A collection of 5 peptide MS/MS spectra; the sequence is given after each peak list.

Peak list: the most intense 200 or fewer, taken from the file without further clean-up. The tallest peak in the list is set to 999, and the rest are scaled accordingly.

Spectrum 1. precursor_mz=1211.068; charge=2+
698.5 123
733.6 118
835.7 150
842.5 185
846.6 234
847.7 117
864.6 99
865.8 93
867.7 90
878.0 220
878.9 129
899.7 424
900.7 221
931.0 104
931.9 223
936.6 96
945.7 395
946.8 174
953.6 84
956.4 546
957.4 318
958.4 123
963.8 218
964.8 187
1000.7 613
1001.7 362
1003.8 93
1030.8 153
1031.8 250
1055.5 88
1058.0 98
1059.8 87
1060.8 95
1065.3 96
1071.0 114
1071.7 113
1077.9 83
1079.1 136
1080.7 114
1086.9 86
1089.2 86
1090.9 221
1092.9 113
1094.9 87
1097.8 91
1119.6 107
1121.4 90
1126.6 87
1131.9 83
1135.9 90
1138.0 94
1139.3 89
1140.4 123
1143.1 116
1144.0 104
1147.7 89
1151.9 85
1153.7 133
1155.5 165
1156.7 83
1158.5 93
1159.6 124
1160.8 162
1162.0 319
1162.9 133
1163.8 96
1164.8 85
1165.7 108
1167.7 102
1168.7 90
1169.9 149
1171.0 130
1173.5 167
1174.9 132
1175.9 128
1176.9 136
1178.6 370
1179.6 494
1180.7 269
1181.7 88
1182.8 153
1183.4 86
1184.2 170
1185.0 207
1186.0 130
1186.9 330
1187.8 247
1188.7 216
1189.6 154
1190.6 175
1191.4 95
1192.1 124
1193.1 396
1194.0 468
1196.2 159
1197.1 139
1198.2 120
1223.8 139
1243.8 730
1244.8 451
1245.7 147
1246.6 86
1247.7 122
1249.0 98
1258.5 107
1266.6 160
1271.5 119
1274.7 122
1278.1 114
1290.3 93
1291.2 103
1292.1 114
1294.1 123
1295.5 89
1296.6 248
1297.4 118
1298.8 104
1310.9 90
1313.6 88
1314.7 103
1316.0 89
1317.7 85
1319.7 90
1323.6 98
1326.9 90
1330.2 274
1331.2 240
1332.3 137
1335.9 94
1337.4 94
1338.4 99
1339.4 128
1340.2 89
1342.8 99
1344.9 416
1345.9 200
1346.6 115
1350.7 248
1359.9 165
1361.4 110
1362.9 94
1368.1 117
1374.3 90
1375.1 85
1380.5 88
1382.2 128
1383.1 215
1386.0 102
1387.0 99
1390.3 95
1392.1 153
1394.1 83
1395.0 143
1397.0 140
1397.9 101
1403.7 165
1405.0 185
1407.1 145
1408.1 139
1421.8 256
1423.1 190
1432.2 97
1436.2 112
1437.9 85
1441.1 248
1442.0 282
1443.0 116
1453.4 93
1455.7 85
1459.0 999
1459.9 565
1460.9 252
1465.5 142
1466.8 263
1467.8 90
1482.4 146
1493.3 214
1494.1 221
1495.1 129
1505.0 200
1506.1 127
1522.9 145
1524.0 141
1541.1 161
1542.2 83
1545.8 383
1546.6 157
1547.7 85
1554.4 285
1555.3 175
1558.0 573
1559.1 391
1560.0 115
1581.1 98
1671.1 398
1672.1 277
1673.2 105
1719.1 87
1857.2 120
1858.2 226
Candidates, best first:
#1 TYGATAWLVNTGWTGGSYGVGM[+15.9949]R: 99%
Modified residues: oxidation on M22; Calculated monoisotopic mass: 2420.1219 Da; Matched intensity: 28%; Bond coverage: 10 of 22
Identified fragments:
mz,ion
1459.0,y(14)
1243.8,y(12)
1000.7,y(10)
1558.0,y(15)
1459.9,y(14) 13C
1244.8,y(12) 13C
899.7,y(9)
1344.9,y(13)
1671.1,y(16)
945.7,b(9)-H2O
1559.1,y(15) 13C
1001.7,y(10) 13C
1186.9,y(11)
1672.1,y(16) 13C
1187.8,y(11) 13C
846.6,b(8)-H2O
900.7,y(9) 13C
963.8,b(9)
1345.9,y(13) 13C
1505.0,b(14)-H2O
946.8,b(9)-H2O 13C
1522.9,b(14)
1524.0,b(14) 13C
1506.1,b(14)-H2O 13C
698.5,y(6)
1857.2,y(17)
733.6,b(7)-H2O
847.7,b(8)-H2O 13C
864.6,b(8)
1060.8,b(10)-NH3
1059.8,b(10)-H2O

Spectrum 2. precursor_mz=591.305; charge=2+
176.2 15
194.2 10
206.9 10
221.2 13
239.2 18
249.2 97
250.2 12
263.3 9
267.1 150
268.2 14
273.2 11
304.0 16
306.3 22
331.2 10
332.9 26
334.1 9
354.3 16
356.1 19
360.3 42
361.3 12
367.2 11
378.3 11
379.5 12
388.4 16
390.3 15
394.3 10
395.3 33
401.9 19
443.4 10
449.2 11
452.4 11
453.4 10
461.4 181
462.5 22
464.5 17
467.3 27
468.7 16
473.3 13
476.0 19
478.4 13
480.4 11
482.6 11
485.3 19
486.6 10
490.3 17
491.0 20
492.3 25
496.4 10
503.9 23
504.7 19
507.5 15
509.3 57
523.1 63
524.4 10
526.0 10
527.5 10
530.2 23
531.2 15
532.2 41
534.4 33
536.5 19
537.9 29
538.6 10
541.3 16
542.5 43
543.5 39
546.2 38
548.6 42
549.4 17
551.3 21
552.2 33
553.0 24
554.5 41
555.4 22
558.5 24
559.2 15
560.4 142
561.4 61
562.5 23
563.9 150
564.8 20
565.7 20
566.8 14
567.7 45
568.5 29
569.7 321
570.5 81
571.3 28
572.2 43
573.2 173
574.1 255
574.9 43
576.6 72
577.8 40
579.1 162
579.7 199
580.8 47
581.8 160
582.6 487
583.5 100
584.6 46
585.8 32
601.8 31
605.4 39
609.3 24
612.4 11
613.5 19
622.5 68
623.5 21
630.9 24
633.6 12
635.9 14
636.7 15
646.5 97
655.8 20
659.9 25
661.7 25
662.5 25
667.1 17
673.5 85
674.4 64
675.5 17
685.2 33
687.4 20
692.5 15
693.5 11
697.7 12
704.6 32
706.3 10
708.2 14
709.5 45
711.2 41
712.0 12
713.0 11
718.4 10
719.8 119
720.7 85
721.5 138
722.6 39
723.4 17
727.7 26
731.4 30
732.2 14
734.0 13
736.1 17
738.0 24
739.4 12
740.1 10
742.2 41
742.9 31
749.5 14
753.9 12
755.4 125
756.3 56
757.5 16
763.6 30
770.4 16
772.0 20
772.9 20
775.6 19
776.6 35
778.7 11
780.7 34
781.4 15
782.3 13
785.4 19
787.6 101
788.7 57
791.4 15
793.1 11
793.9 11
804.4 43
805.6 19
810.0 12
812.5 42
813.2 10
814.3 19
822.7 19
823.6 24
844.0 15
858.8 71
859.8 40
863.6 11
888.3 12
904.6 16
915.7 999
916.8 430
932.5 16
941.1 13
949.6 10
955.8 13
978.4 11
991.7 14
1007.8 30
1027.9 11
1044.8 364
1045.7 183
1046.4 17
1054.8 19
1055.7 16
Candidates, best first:
#1 HEGANLVTGGAR: 99%
Modified residues: none; Calculated monoisotopic mass: 1180.5949 Da; Matched intensity: 42%; Bond coverage: 7 of 11
Identified fragments:
mz,ion
915.7,y(10)
582.6,prec-H2O^2+
916.8,y(10) 13C
1044.8,y(11)
1045.7,y(11) 13C
461.4,y(5)
267.1,b(2)
560.4,y(6)
721.5,b(7)
787.6,y(8)
249.2,b(2)-H2O
673.5,y(7)
622.5,b(6)
561.4,y(6) 13C
788.7,y(8) 13C
509.3,b(5)
542.5,y(6)-H2O
360.3,y(4)
605.4,b(6)-NH3
722.6,b(7) 13C
395.3,b(4)
492.3,b(5)-NH3
462.5,y(5) 13C
306.3,b(3)-H2O
623.5,b(6) 13C
361.3,y(4) 13C

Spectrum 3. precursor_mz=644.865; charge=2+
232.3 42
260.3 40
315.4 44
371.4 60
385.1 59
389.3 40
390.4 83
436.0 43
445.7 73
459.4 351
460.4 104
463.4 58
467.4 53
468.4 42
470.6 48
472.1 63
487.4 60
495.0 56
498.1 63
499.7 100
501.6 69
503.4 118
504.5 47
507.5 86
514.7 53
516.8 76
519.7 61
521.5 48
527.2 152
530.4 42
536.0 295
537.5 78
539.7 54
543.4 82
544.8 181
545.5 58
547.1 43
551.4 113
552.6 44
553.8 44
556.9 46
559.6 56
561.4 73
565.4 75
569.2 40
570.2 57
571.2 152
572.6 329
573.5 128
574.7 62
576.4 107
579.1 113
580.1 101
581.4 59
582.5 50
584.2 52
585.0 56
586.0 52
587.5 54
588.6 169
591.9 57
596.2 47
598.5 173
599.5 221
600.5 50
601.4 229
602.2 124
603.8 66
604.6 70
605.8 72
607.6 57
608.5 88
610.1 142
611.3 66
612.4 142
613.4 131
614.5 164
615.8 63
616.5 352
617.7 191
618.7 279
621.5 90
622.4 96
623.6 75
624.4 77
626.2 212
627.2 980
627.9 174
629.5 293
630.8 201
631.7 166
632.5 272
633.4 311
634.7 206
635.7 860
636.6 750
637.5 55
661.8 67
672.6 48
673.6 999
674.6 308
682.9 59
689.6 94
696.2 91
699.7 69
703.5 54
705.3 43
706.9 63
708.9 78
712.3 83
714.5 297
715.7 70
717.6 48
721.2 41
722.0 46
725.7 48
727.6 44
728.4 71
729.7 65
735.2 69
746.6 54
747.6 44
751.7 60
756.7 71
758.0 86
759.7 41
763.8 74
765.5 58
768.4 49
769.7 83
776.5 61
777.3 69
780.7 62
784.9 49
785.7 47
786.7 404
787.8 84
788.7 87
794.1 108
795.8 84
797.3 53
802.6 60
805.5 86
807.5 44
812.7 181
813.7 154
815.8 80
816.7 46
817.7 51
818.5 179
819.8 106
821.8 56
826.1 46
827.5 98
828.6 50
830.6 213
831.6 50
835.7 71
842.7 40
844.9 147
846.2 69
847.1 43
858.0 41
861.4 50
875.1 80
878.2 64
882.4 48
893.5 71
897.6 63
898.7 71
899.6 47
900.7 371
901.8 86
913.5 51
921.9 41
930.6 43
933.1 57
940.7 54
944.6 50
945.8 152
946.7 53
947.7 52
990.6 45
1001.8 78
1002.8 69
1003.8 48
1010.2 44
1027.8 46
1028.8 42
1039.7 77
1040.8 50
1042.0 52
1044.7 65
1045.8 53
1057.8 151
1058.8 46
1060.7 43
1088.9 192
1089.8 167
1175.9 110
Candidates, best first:
#1 ISSTNITINIGR: 99%
Modified residues: none; Calculated monoisotopic mass: 1287.7147 Da; Matched intensity: 31%; Bond coverage: 10 of 11
Identified fragments:
mz,ion
673.6,y(6)
635.7,prec-H2O^2+
786.7,y(7)
900.7,y(8)
616.5,b(6)
459.4,y(4)
572.6,y(5)
674.6,y(6) 13C
599.5,b(6)-NH3
830.6,b(8)
1088.9,y(10)
812.7,b(8)-H2O
598.5,b(6)-H2O
588.6,y(11)^2+ or a(6)
1089.8,y(10) 13C
1057.8,b(10)
573.5,y(5) 13C
503.4,b(5)
1175.9,y(11)
460.4,y(4) 13C
901.8,y(8) 13C
787.8,y(7) 13C
769.7,y(7)-NH3
1001.8,y(9)
1039.7,b(10)-H2O
371.4,b(4)-H2O
600.5,b(6)-NH3 13C
944.6,b(9)
831.6,b(8) 13C
717.6,b(7)
504.5,b(5) 13C
1058.8,b(10) 13C
232.3,y(2)
389.3,b(4)

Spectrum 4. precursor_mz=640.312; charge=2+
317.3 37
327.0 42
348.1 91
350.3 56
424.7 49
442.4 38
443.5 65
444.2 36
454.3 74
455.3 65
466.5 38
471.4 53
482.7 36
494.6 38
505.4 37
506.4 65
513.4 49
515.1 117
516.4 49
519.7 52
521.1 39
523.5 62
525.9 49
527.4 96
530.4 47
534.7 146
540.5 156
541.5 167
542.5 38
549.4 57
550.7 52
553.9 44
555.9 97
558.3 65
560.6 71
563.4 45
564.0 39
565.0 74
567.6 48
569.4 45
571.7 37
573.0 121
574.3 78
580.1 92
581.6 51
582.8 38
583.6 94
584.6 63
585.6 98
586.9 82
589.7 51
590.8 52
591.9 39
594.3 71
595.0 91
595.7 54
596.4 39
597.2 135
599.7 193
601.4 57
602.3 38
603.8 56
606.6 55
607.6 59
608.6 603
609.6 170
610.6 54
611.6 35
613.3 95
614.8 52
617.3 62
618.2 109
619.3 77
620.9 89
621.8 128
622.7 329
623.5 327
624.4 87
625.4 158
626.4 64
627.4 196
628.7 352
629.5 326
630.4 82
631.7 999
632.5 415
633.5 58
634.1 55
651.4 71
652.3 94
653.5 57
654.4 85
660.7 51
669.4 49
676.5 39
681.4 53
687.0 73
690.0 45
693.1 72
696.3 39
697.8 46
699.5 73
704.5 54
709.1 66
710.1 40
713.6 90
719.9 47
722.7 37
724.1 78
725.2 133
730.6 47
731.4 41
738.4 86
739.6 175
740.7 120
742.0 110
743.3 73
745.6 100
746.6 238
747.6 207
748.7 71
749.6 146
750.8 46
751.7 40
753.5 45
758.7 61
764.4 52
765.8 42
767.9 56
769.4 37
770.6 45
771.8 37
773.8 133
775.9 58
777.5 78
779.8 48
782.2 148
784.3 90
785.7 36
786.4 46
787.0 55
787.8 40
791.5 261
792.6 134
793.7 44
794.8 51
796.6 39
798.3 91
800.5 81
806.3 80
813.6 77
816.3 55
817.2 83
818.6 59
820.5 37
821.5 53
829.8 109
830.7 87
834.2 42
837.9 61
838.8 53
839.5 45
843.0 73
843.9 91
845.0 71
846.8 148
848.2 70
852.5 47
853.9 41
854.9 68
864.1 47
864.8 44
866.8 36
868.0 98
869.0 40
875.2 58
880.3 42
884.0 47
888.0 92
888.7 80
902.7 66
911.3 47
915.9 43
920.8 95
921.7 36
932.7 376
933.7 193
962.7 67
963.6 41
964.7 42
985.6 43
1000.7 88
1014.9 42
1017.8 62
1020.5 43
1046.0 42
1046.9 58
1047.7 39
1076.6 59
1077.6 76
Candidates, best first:
#1 M[+15.9949]SLWYEHLGK: 90%
Modified residues: oxidation on M1; Calculated monoisotopic mass: 1278.6067 Da; Matched intensity: 11%; Bond coverage: 5 of 9
Identified fragments:
mz,ion
631.7,prec-H2O^2+
932.7,y(7)
746.6,y(6)
933.7,y(7) 13C
583.6,y(5)
1076.6,b(8)
317.3,y(3)

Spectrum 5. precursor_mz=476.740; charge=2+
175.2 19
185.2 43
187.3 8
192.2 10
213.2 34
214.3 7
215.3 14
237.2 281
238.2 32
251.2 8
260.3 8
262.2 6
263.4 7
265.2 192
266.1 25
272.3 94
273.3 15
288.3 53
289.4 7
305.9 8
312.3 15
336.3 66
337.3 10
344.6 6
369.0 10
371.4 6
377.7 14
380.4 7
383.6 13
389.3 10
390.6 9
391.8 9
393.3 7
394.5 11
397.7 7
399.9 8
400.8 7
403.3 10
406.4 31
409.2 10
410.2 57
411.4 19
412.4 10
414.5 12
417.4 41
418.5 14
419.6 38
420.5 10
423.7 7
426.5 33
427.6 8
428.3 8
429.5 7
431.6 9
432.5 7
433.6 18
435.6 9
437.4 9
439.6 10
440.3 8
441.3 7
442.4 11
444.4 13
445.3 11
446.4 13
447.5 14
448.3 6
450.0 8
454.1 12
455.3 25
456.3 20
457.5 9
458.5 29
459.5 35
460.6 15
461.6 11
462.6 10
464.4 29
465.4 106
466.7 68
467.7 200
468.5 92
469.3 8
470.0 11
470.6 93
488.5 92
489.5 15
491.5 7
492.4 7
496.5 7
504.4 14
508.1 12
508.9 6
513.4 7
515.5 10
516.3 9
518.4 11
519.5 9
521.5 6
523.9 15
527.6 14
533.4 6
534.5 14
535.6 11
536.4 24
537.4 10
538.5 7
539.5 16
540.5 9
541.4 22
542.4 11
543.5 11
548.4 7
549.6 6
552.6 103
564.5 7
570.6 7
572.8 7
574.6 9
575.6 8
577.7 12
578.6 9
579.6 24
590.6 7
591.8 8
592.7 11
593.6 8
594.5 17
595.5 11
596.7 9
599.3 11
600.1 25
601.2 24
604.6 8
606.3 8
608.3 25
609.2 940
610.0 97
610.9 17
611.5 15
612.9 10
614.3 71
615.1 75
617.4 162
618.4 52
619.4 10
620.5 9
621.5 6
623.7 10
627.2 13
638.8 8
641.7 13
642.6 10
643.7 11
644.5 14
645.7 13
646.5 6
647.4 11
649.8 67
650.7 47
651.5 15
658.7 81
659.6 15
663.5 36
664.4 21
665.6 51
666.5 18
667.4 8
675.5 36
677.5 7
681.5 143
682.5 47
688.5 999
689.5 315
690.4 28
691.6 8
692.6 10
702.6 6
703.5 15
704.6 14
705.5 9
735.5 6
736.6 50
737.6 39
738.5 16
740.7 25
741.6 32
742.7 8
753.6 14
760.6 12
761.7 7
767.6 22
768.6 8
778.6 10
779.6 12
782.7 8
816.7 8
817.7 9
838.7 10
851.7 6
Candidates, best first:
#1 TYAEAEIR: 99%
Modified residues: none; Calculated monoisotopic mass: 951.4662 Da; Matched intensity: 38%; Bond coverage: 5 of 7
Identified fragments:
mz,ion
688.5,y(6)
689.5,y(6) 13C
237.2,a(2)
467.7,prec-H2O^2+
265.2,b(2)
617.4,y(5)
465.4,b(4)
488.5,y(4)
336.3,b(3)
288.3,y(2)
618.4,y(5) 13C
417.4,y(3)
536.4,b(5)
489.5,y(4) 13C
418.5,y(3) 13C
537.4,b(5) 13C

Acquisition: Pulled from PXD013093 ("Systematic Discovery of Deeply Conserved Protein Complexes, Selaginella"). Origin (species): Selaginella moellendorffii. The proteins had been digested by trypsin. Mass spectrometer used: Orbitrap Fusion Lumos. Fragment masses are of low resolution, good to about 0.5 m/z.